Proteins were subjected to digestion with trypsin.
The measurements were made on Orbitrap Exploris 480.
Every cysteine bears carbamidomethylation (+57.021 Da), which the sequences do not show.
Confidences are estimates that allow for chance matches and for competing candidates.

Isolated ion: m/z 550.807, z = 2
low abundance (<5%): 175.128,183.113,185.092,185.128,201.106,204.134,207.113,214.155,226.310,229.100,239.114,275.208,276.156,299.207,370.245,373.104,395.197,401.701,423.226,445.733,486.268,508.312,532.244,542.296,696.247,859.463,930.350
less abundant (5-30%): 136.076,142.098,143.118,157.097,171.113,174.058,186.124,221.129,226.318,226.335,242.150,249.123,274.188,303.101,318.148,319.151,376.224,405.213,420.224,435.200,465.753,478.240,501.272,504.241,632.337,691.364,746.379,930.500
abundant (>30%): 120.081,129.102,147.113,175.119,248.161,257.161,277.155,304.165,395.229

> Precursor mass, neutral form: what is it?
Taking the proton mass 1.00728 off the m/z and then multiplying by 2 gives 1099.599 Da.

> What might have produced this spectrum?
VAALNKAEER
Confidence: 99%

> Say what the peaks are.
  175.12 y1
  304.17 y2
  746.38 y6
  171.11 b2
  242.15 b3
  930.50 y8
  632.34 y5
  465.75 y8++
  501.27 y9++
  504.24 y4
  143.12 a2
  859.46 y7
  214.16 a3
  542.30 precursor-NH3++